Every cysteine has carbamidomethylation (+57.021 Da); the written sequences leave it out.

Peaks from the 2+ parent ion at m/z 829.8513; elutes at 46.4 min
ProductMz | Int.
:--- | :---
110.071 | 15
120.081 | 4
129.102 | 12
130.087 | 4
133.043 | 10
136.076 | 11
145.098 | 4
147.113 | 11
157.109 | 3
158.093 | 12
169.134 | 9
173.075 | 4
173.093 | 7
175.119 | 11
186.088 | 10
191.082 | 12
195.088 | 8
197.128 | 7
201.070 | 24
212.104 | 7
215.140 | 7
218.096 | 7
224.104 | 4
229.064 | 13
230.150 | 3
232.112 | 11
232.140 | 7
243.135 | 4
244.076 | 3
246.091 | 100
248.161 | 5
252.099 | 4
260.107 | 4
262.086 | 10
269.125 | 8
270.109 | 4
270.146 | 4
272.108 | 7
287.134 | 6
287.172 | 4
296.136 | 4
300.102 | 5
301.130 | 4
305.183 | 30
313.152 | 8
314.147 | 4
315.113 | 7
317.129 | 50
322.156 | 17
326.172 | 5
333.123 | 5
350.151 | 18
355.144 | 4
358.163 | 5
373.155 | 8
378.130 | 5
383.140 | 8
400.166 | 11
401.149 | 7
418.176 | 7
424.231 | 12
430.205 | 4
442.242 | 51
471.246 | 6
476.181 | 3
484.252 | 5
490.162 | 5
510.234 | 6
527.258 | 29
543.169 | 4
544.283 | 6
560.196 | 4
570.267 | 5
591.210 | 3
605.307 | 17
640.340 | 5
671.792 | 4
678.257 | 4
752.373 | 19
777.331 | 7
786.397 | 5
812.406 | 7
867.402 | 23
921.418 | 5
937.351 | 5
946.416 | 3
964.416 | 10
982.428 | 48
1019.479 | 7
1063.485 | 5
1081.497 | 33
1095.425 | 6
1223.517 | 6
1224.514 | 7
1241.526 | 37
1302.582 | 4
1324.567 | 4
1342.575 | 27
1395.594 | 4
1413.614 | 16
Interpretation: MNATCVDDFYHGTK (near certain)
Monoisotopic mass: 1657.6865 Da
Matched intensity: 70%
Backbone bonds with an ion: 12 of 13
Organism: Homo sapiens
Neutral mass: 1657.688 Da
Residues whose order the peaks leave open: M1-N2
Fragment matches: 147.113 is y1, 248.161 is y2, 305.183 is y3, 442.242 is y4, 605.307 is y5, 752.373 is y6, 867.402 is y7, 982.428 is y8, 1081.497 is y9, 1241.526 is y10, 1342.575 is y11, 671.792 is y11++, 1413.614 is y12, 246.091 is b2, 317.129 is b3, 418.176 is b4, 129.102 is y1-H2O, 130.087 is y1-NH3, 230.150 is y2-H2O, 287.172 is y3-H2O, 424.231 is y4-H2O, 964.416 is y8-H2O, 1063.485 is y9-H2O, 1223.517 is y10-H2O, 1324.567 is y11-H2O, 1395.594 is y12-H2O, 229.064 is b2-NH3, 300.102 is b3-NH3, 400.166 is b4-H2O, 401.149 is b4-NH3, 560.196 is b5-H2O, 218.096 is a2, 145.098 is internal AT-CO, 158.093 is internal NA-CO, 173.093 is internal AT, 186.088 is internal NA, 195.088 is internal HG, 232.112 is internal CV-CO, 244.076 is internal TC-H2O, 260.107 is internal CV, 262.086 is internal TC, 269.125 is internal NAT-H2O, 287.134 is internal NAT, 296.136 is internal HGT, 301.130 is internal YH, 315.113 is internal ATC-H2O, 333.123 is internal ATC, 378.130 is internal DDF, 476.181 is internal TCVD, 490.162 is internal CVDD, 110.071 is immonium H, 120.081 is immonium F, 133.043 is immonium C(cam), 136.076 is immonium Y, 1224.514 is y10-H2O 13C

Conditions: The specimen is from Homo sapiens. Conditions of this sample: clinical group: histologically normal; time: adult; material: frontal cortex; extract: basic reversed-phase peptide fractionation; method: basic reversed-phase fractionation, LTQ Orbitrap Elite; fraction: 03. Fragmentation by HCD.